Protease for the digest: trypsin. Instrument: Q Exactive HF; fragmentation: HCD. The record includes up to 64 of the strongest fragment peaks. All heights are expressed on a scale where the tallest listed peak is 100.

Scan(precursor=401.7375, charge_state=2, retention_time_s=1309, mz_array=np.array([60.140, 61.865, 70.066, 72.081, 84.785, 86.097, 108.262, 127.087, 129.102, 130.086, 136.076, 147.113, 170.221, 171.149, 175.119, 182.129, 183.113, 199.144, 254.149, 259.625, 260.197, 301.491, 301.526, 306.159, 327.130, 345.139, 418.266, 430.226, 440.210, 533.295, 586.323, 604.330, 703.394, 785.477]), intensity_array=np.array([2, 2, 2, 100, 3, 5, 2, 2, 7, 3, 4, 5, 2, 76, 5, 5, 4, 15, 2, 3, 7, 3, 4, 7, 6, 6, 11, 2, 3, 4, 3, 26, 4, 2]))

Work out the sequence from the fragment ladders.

The neutral mass of the precursor (m/z 401.7375, 2+) is 801.460 Da.

The y ladder begins at 19.018 (water plus a proton) and is read from the C-terminus:
y1 147.113: +128.095 = K
y2 260.197: +113.084 = L/I
y4 418.266: +158.069 = a gap, perhaps A + S, or G + T
y5 533.295: +115.029 = D
y6 604.330: +71.035 = A
y7 703.394: +99.064 = V
Gap between the last y ion and the whole peptide (MH+): 99.07 = V

These steps get as far as VVAD<gap 158.069>LK, leaving the gaps open. L = Leu or Ile.

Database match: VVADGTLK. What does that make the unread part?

GT weighs 158.069, for the gap of 158.069.
Whole peptide: calculated 801.460 Da, measured 801.460.

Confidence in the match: almost certain, 99%
Fragment assignments:
147.113 → y1
260.197 → y2
418.266 → y4
533.295 → y5
604.330 → y6
703.394 → y7
199.144 → b2
129.102 → y1-H2O
130.086 → y1-NH3
586.323 → y6-H2O
171.149 → a2
345.139 → int ADGT
72.081 → Imm-V
86.097 → Imm-L/I